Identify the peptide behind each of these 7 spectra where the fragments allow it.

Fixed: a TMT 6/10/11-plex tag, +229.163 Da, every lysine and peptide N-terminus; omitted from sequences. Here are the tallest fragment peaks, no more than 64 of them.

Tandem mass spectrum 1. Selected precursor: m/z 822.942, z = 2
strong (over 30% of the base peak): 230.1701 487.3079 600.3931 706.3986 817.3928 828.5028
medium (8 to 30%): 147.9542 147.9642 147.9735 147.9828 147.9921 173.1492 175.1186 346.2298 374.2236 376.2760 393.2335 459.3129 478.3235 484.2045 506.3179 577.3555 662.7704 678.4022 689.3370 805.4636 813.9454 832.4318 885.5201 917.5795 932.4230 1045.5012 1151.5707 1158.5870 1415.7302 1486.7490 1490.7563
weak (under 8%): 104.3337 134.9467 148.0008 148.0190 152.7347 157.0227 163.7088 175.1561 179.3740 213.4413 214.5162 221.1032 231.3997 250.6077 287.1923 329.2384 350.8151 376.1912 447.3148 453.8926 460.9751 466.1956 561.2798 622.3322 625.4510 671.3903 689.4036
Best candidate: GSLLLDGAGAGGAGGSR, probability 90%
Intensity explained: 50%
Precursor neutral mass: 1643.869 Da
Stretches of unproven order: G9-A10, G11-A13, G14-S16
Peak labels: y1 = 175.1186; intact tag = 230.1701; b1 = 287.1923; a2 = 346.2298; b2 = 374.2236; y4 = 376.1912; a3 = 459.3129; b3 = 487.3079; y7 = 561.2798; b4 = 600.3931; y9 = 689.3370; p-H2O^2 = 813.9454; y11 = 817.3928; b6 = 828.5028; b7 = 885.5201; y12 = 932.4230; y13 = 1045.5012; y14 = 1158.5870

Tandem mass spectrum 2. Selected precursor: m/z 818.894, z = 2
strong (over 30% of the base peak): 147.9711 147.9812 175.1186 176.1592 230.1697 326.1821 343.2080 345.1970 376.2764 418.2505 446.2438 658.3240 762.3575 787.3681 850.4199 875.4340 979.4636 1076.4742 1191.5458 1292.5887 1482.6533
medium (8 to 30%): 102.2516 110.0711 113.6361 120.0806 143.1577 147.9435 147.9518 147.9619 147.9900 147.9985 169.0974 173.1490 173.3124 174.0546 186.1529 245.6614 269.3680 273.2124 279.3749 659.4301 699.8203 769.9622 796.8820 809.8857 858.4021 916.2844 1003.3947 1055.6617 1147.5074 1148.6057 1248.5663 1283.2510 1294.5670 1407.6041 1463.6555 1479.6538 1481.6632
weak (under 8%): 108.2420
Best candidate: DTPDEAW(diox)AFPAR, probability 90%
Intensity explained: 54%
Precursor neutral mass: 1635.773 Da
Stretches of unproven order: P3-D4, P10-A11
Peak labels: immonium F = 120.0806; int PA = 169.0974; y1 = 175.1186; intact tag = 230.1697; y3-NH3 = 326.1821; y3 = 343.2080; b1 = 345.1970; a2 = 418.2505; b2 = 446.2438; b4 = 658.3240; y6-NH3 = 762.3575; b5 = 787.3681; p-H2O^2 = 809.8857; y7 = 850.4199; b6 = 858.4021; y8 = 979.4636; b7 = 1076.4742; b8 = 1147.5074; y10 = 1191.5458; y11 = 1292.5887; b9 = 1294.5670

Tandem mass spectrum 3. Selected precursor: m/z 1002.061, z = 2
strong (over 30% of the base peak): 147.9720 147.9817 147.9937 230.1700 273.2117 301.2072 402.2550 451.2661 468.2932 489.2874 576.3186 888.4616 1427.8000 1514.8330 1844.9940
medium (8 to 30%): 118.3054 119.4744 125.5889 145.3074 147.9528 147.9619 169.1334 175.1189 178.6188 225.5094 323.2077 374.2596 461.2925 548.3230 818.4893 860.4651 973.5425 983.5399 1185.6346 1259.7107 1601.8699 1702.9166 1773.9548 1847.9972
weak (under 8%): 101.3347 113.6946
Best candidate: ATSSPAGSIP(ox)APGPVPPVR, probability 70%
Precursor neutral mass: 2002.107 Da
Peak labels: y1 = 175.1189; intact tag = 230.1700; a1 = 273.2117; b1 = 301.2072; a2 = 374.2596; b2 = 402.2550; y4-NH3 = 451.2661; a3 = 461.2925; y4 = 468.2932; b3 = 489.2874; a4 = 548.3230; b4 = 576.3186; y8 = 818.4893; a8 = 860.4651; b8 = 888.4616; b9-H2O = 983.5399; b11 = 1185.6346; y13 = 1259.7107; y15 = 1427.8000; y16 = 1514.8330; y17 = 1601.8699; y18 = 1702.9166

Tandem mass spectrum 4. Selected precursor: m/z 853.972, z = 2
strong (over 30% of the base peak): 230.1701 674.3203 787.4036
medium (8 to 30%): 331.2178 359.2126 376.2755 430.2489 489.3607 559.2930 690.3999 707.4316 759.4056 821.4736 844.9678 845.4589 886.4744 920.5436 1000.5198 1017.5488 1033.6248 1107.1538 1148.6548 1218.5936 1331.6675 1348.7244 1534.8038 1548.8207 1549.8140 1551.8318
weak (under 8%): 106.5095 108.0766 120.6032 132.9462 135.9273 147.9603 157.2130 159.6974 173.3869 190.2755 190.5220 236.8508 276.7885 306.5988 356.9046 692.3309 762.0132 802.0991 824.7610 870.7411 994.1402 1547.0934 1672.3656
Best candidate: EAEDIVNW(diox)LK, probability 90%
Intensity explained: 69%
Precursor neutral mass: 1705.929 Da
Stretches of unproven order: none
Peak labels: intact tag = 230.1701; a1 = 331.2178; b1 = 359.2126; y1 = 376.2755; b2 = 430.2489; y2 = 489.3607; b3 = 559.2930; b4 = 674.3203; y3-NH3 = 690.3999; y3 = 707.4316; a5 = 759.4056; b5 = 787.4036; y4 = 821.4736; p-H2O^2 = 844.9678; p-NH3^2 = 845.4589; b6 = 886.4744; y5 = 920.5436; b7 = 1000.5198; y6 = 1033.6248; y7 = 1148.6548; b8 = 1218.5936; b9 = 1331.6675; y9 = 1348.7244

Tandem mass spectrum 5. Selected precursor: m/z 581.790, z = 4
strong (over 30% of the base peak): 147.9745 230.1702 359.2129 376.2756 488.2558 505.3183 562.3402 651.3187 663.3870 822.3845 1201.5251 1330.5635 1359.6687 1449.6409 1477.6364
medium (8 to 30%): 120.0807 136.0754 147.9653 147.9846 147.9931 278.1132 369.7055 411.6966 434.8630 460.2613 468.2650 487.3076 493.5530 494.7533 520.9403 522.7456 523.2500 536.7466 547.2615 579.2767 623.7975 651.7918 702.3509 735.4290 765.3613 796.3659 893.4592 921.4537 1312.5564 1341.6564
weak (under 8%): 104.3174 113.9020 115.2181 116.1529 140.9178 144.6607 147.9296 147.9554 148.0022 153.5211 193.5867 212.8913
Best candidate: EEYNGVIEEFLATGEK and a calcium ion in place of two protons (+37.947 Da), position not fixed by the fragments, probability 90%
Precursor neutral mass: 2323.131 Da
Peak labels: immonium F = 120.0807; immonium Y = 136.0754; intact tag = 230.1702; int YN = 278.1132; b1 = 359.2129; y1 = 376.2756; a2 = 460.2613; y2-H2O = 487.3076; b2 = 488.2558; y2 = 505.3183; y3 = 562.3402; b3 = 651.3187; y4 = 663.3870; y10^2 = 702.3509; b4 = 765.3613; b5 = 822.3845; a6 = 893.4592; b6 = 921.4537; b8 = 1201.5251; b9-H2O = 1312.5564; b9 = 1330.5635; a10 = 1449.6409; b10 = 1477.6364

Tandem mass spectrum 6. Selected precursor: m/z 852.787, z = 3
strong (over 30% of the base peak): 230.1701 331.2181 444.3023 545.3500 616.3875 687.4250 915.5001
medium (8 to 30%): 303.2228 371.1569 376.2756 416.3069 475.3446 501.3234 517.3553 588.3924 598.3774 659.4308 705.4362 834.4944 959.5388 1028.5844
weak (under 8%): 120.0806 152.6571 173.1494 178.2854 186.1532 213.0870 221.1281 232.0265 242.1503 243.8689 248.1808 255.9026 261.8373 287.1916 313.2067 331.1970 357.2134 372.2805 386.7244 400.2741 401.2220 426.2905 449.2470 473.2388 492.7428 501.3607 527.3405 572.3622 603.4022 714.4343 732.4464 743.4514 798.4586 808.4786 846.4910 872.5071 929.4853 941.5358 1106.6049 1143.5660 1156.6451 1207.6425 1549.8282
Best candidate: TLTPTGDLQETFSGM(ox)EQVK, probability 90%
Intensity explained: 60%
Precursor neutral mass: 2555.339 Da
Stretches of unproven order: P4-T5, G6-D7, E10-M15
Peak labels: immonium F = 120.0806; intact tag = 230.1701; int LQ = 242.1503; a1 = 303.2228; b1 = 331.2181; int PTGD = 371.1569; y1 = 376.2756; a2 = 416.3069; b2-H2O = 426.2905; b2 = 444.3023; y2 = 475.3446; a3 = 517.3553; b3-H2O = 527.3405; b3 = 545.3500; y3 = 603.4022; y4-H2O = 714.4343; y4 = 732.4464; b5 = 743.4514; y6-CH4SO = 872.5071; b7 = 915.5001; y7-CH4SO = 959.5388; b8 = 1028.5844; y8-CH4SO = 1106.6049; b9 = 1156.6451

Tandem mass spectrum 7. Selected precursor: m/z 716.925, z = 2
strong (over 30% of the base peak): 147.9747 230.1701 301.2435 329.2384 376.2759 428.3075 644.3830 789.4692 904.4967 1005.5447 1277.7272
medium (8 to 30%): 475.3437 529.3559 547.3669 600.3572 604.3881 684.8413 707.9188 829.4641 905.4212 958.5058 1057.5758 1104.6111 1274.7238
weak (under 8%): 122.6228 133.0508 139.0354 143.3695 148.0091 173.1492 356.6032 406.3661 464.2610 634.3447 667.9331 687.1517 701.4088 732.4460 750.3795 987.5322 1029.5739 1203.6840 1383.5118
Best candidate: VVTN(deam)GQEVK, probability 99%
Intensity explained: 73%
Precursor neutral mass: 1431.835 Da
Stretches of unproven order: none
Peak labels: intact tag = 230.1701; a1 = 301.2435; b1 = 329.2384; y1 = 376.2759; b2 = 428.3075; y2 = 475.3437; b3 = 529.3559; y3 = 604.3881; b4 = 644.3830; b5 = 701.4088; p-H2O^2 = 707.9188; y4 = 732.4460; y5 = 789.4692; b6 = 829.4641; y6 = 904.4967; b7 = 958.5058; y7-H2O = 987.5322; y7 = 1005.5447; a8 = 1029.5739; b8 = 1057.5758; y8 = 1104.6111

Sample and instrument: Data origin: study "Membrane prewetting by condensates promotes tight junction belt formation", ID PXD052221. The sample analysed here came from Canis lupus familiaris. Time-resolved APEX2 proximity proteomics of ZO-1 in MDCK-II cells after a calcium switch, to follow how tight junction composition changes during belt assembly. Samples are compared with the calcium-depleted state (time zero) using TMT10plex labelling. Proteins were subjected to digestion with trypsin. The spectra were recorded on Orbitrap Fusion Lumos.